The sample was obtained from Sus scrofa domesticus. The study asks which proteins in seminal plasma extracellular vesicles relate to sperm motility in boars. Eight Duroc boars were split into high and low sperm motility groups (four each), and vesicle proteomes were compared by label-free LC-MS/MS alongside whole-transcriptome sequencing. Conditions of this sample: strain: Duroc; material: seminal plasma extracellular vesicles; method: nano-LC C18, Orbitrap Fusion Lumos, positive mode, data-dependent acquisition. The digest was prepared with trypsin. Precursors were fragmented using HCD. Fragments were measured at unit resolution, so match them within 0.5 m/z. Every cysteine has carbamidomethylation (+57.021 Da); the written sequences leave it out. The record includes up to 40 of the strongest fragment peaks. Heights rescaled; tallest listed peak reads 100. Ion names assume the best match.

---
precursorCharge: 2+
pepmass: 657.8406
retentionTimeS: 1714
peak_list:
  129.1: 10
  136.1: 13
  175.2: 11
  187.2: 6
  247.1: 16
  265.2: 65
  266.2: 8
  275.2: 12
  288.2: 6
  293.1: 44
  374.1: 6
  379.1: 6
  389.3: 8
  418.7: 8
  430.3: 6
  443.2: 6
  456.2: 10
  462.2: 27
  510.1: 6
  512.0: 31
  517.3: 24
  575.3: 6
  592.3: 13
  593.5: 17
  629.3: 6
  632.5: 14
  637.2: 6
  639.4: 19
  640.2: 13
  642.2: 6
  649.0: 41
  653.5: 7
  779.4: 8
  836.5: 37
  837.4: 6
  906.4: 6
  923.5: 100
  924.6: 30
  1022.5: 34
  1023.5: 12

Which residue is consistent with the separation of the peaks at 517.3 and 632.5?
The spacing of 115.2 matches aspartate (D), whose residue mass is 115.0.

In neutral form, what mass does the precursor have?
1313.667 Da, i.e. (m/z − 1.00728) × 2.

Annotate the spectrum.
175.2: y1 +R
288.2: y2 +I
389.3: y3 +T
517.3: y4 +K
632.5: y5 +D
779.4: y6 +F
836.5: y7 +G
418.7: y7(2+)
923.5: y8 +S
1022.5: y9 +V
512.0: y9(2+)
593.5: y10(2+) +Y
293.1: b2 +EY
906.4: y8-NH3
275.2: b2-H2O
374.1: b3-H2O
265.2: a2
462.2: y8(2+) or b4-NH3
649.0: precursor-H2O(2+)
136.1: imm(Y)
837.4: y7 M+1
924.6: y8 M+1
1023.5: y9 M+1

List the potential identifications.
  EYVSGFDKTIR (99%)

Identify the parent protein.
Ectonucleotide pyrophosphatase/phosphodiesterase family member 3 (ENPP3, K7GMV8), residues 628 to 638 (shared; other genes: 15).